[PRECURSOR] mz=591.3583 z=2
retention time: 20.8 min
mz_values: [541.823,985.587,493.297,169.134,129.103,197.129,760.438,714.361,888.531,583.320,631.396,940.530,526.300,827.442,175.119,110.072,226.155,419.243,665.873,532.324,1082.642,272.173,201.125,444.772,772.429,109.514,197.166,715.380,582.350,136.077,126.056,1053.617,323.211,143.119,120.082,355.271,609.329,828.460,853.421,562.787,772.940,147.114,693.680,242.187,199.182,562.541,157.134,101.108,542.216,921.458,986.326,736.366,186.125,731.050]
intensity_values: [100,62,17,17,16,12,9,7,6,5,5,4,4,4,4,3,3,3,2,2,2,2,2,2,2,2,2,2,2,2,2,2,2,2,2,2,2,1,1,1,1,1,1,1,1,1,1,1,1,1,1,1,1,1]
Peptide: KLLIMGPPGAGK (90%)
Chemical formula: C54H96N14O13S; Theoretical neutral mass: 1180.7002 Da; Precursor error: +1.6 ppm; Matched intensity: 15%; Bond coverage: 7 of 11; Measured neutral mass: 1180.702 Da; Order not fixed by the main ion series: P7-G11
What each peak is:
a_1 101.108
y_1-H2O 129.103
y_1 147.114
y_2-H2O 186.125
b_2 242.187
b_3 355.271
y_6 526.300
parent-H2O++ 582.350
y_7 583.320
y_8 714.361
y_9 827.442
y_10 940.530
y_11 1053.617
Probable second peptide in the scan: VPPKEVLFPR/2 at m/z 591.36, with y_1 175.119, b_2 197.129, y_2 272.173, y_3 419.243, y_4 532.324, y_5 631.396, y_6 760.438, y_7 888.531, y_8 985.587, y_9 1082.642

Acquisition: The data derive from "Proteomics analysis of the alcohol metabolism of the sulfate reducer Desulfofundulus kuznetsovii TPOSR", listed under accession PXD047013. Organism: Desulfofundulus sp. TPOSR. Sample details: strain: TPOSR (DSM 110707); genome: GCF_011393055.1; material: cells; treatment: lactate (20 mM) as electron donor; time: mid-exponential phase. The enzyme used for digestion was trypsin. Precursors were fragmented using HCD; instrument: Orbitrap Exploris 480.